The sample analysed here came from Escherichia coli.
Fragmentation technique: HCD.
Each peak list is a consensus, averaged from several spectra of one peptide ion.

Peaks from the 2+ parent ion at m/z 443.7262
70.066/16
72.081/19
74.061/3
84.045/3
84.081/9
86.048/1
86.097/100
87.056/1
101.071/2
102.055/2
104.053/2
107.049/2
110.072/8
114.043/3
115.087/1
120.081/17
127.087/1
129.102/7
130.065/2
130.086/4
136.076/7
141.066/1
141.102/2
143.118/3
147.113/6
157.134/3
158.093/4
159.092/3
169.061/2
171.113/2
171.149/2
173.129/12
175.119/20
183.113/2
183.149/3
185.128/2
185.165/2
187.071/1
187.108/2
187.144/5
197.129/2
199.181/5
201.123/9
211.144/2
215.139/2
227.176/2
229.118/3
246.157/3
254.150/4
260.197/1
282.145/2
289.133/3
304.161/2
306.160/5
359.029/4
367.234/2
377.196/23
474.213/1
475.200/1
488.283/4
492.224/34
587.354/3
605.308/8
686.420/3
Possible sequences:
1. Q[Gln->pyro-Glu]GLLDAMR - 99%
Modifications: cyclisation to pyroglutamate on Q1
Formula: C37H63N11O12S
Explained intensity: 57%
Species: Escherichia coli
Residues the ladder does not order: Q1-G2
Peak identities: 84.045: a1; 86.097: L/I immonium; 104.053: M immonium; 141.066: a2; 143.118: int(GL-CO); 158.093: y1-NH3; 169.061: b2; 171.113: int(GL); 175.119: y1; 187.071: int(DA); 199.181: int(LL-CO); 201.123: int(LD-CO); 227.176: int(LL); 229.118: int(LD); 254.150: a3; 282.145: b3; 289.133: y2-NH3; 306.160: y2; 377.196: y3; 474.213: y4-H2O; 475.200: y4-NH3; 492.224: y4; 605.308: y5